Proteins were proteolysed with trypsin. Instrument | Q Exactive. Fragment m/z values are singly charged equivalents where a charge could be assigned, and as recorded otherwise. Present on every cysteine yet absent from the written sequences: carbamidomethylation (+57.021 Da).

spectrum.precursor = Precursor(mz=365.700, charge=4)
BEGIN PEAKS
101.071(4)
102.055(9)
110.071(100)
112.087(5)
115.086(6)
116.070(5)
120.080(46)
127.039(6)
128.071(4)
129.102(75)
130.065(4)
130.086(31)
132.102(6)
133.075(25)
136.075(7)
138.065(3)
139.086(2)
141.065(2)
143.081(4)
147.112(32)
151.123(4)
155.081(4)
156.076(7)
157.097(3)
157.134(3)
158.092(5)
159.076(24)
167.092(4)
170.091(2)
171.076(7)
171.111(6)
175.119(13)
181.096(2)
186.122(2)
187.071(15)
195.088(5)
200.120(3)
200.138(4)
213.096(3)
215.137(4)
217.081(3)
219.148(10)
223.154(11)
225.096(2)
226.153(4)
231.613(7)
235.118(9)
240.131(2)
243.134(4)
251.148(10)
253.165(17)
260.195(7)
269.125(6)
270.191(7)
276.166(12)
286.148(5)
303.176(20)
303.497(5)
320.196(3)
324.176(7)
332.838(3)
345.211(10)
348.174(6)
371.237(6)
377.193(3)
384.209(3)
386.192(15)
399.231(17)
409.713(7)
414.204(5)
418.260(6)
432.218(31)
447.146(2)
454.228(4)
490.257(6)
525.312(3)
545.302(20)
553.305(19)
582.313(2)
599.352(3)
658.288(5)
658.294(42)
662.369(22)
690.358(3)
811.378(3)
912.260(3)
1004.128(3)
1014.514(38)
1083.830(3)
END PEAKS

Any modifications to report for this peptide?
No, there is none to report.

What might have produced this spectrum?
LREPGHQSHGTLK, probability 99%

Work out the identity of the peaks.
Imm-Q at 101.071, Imm-E at 102.055, Imm-H at 110.071, Imm-R-NH3 at 112.087, y1-H2O at 129.102, y1-NH3 at 130.086, y1 at 147.112, b3 2+ at 200.120, b4-NH3 2+ at 240.131, b2-NH3 at 253.165, y2 at 260.195, b2 at 270.191, b9 3+ at 348.174, a3 at 371.237, y7-NH3 2+ at 377.193, b3 at 399.231, b7 2+ at 409.713, y4 at 418.260, a5 at 525.312, b5 at 553.305, a6 at 662.369, b6 at 690.358

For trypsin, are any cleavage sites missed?
1 in total, after R2.

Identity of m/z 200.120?
The m/z 200.120 peak is b3 2+, meaning the first 3 residues (LRE), charge 2+.

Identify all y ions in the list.
y1, y2 and y4.

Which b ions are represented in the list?
b2, b3, b5, b6, b7 and b9.